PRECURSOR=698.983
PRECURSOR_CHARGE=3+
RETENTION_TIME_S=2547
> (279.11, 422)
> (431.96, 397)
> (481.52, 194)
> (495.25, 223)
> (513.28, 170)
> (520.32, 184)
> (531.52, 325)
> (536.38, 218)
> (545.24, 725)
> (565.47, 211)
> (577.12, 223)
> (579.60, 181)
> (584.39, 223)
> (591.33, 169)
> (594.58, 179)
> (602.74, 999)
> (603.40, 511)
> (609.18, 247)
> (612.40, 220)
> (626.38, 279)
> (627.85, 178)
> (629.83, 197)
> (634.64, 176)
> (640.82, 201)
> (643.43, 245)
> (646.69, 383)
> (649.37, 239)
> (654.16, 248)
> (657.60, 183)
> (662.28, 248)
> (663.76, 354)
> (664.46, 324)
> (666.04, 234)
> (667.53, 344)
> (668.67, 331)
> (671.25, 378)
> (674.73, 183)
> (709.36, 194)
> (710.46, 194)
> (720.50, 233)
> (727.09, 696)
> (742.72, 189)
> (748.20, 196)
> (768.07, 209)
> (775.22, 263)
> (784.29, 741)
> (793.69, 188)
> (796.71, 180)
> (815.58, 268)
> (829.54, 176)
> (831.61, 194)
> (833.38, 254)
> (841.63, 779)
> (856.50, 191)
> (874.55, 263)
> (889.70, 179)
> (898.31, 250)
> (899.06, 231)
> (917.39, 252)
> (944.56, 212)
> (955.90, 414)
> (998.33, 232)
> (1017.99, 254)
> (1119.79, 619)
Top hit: ANNNDNTFN[Deamidated]QVSEDLRSR
Conf.: very likely, 90%
Mods: deamidation on N9
Molecular formula: C83H131N29O35
Theoretical neutral mass: 2093.9362 Da
Matched intensity: 34%
Backbone bonds with an ion: 10 of 17
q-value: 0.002
Neutral mass: 2093.927 Da
Order not fixed by the main ion series: A1-N2, T7-F8, S12-E13, L15-R18
Ion assignments: y10 2+ = 602.74, y14 2+ = 841.63, y13 2+ = 784.29, y9 2+ = 545.24, y12 2+ = 727.09, y16 2+ = 955.90, y7 2+ = 431.96, y5 = 646.69, y4 = 531.52, b6-NH3 = 626.38, b8-NH3 = 874.55, b6 = 643.43, y8 2+ = 481.52

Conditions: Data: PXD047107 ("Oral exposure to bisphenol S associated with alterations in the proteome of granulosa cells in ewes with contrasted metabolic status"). Organism(s): Ovis aries. Sample details: strain: Ile-de-France; material: granulosa cells from preovulatory follicles; fraction: gel band 3. enzyme=trypsin. Tandem mass spectra were obtained on LTQ Orbitrap Velos. The fragment scans are low resolution (about ±0.5 m/z).